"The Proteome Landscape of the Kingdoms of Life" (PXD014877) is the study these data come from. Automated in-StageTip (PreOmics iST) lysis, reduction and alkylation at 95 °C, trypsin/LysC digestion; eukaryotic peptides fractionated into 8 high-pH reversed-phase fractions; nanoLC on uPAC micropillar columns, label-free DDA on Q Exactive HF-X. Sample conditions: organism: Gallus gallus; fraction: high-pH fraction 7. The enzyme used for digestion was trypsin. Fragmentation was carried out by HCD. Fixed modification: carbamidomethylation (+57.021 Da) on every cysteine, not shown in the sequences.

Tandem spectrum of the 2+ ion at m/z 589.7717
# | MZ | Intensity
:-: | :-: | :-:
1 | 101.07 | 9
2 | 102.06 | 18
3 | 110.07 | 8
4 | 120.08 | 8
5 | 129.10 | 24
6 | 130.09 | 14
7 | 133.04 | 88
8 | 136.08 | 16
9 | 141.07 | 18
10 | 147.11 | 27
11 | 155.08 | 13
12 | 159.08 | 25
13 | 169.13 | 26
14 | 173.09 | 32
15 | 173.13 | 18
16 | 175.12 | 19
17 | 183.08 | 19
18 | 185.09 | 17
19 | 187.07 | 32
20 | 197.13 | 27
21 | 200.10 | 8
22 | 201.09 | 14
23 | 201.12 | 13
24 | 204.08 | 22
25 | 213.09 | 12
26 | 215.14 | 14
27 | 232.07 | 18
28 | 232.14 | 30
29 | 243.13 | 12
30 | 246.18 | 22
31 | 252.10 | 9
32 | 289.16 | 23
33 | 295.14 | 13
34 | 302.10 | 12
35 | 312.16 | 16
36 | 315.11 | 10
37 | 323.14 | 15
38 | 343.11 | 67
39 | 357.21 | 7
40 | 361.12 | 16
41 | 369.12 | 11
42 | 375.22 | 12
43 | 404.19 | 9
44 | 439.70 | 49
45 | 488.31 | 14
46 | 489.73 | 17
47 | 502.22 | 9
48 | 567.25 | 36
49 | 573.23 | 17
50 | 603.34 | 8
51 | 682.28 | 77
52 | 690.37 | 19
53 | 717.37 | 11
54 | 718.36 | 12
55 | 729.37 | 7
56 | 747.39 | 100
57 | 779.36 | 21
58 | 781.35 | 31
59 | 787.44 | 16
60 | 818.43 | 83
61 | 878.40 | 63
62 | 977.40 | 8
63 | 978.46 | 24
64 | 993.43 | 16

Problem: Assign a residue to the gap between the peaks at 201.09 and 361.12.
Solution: The match is cysteine (C) with carbamidomethylation: gap 160.03, residue mass 160.03.

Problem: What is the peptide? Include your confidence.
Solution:
- EACAGSDLEVK (confidence 99%)

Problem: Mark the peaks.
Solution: a(1)+ (102.06) | y(1)-H2O+ (129.10) | y(1)-NH3+ (130.09) | imm. C(cam) (133.04) | y(1)+ (147.11) | a(2)+ (173.09) | b(2)-H2O+ (183.08) | b(2)+ (201.09) | y(2)+ (246.18) | b(3)-H2O+ (343.11) | y(3)-H2O+ (357.21) | b(3)+ (361.12) | y(3)+ (375.22) | y(4)+ (488.31) | y(9)++ (489.73) | y(5)+ (603.34) | y(6)+ (690.37) | y(7)+ (747.39) | y(8)+ (818.43) | y(9)+ (978.46)
Looks chimeric with: GEDPVDYDGGR (2+, m/z 590.25): y(1)+ (175.12) | b(2)+ (187.07) | y(2)+ (232.14) | y(3)+ (289.16) | b(3)+ (302.10) | y(5)+ (567.25) | y(6)+ (682.28) | y(7)+ (781.35) | y(8)+ (878.40) | y(9)+ (993.43)